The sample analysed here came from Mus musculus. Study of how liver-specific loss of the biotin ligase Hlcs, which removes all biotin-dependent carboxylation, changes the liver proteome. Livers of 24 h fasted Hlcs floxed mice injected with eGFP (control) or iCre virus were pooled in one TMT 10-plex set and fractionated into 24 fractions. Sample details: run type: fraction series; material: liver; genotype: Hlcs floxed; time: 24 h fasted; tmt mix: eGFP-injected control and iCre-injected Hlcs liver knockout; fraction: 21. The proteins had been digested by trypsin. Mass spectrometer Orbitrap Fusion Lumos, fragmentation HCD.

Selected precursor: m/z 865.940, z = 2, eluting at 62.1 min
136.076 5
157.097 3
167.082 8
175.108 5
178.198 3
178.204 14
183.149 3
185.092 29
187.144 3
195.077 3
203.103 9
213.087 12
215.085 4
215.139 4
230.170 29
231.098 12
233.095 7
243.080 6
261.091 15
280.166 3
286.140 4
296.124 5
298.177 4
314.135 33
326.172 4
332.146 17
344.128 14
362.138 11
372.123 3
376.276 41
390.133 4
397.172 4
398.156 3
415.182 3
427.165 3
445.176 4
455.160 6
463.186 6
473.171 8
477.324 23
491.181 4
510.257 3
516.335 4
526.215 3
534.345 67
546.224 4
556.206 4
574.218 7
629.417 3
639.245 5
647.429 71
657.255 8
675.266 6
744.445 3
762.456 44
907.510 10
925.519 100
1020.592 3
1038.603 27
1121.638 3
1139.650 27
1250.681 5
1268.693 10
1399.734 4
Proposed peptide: TTEMETIYDLGTK(tmt)
Assignment confidence: 99%
Modified residues: a TMT 6/10/11-plex tag on K13
Monoisotopic mass: 1729.8647 Da
Cleavages seen: 11 of 12
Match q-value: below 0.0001
Source protein: RuvB-like 2 (Ruvbl2, Q9WTM5)
Residues: 165-177
Taxon: Mus musculus
Observed mass: 1729.865 Da
Order taken from the database: none
Peaks accounted for:
y1 +K(tmt) 376.276
y2 +T 477.324
y3 +G 534.345
y4 +L 647.429
y5 +D 762.456
y6 +Y 925.519
y7 +I 1038.603
y8 +T 1139.650
y9 +E 1268.693
y10 +M 1399.734
b2 +TT 203.103
b3 +E 332.146
b4 +M 463.186
y3-H2O 516.335
y4-H2O 629.417
y5-H2O 744.445
y6-H2O 907.510
y7-H2O 1020.592
y8-H2O 1121.638
y9-H2O 1250.681
b2-H2O 185.092
b3-H2O 314.135
b4-H2O 445.176
b5-H2O 574.218
b6-H2O 675.266
a2 175.108
int(TI-CO) 187.144
int(TE-H2O) 213.087
int(TI) 215.139
int(TE) 231.098
int(EM-CO) 233.095
int(EM-H2O) 243.080
int(EM) 261.091
int(DLG) 286.140
int(TEM-H2O) 344.128
int(TEM) 362.138
int(EME-H2O) 372.123
int(EME) 390.133
int(TEME) 491.181
imm(Y) 136.076
intact tag 230.170